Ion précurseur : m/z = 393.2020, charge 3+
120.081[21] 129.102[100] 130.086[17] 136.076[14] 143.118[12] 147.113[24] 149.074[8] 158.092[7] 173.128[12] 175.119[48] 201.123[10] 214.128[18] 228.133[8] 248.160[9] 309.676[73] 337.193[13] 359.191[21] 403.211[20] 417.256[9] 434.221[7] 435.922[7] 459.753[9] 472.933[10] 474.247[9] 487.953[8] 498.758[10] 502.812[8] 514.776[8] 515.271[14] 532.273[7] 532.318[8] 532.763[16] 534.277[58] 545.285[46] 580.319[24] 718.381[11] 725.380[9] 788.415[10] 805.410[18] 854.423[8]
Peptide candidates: {"MQLSGEGAKTR": "99%"}
Theoretical neutral mass: 1176.5921 Da
Matched intensity: 19%
Backbone bonds with an ion: 5 of 10
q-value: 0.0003
Source protein: Mitochondrial 2-oxoglutarate/malate carrier protein (SLC25A11, Q02978)
Protein positions: 49-59
Fragment annotation: 175.119 (y1), 532.318 (y5), 718.381 (y7), 805.410 (y8), 403.211 (y8²⁺), 459.753 (y9²⁺), 158.092 (y1-NH3), 514.776 (y10-H2O²⁺), 515.271 (y10-NH3²⁺)

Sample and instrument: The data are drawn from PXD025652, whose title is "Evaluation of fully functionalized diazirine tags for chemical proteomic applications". The sample was prepared from Homo sapiens. Digestion was done with trypsin. The mass spectrometer used was Orbitrap Fusion Lumos, with HCD as the fragmentation method.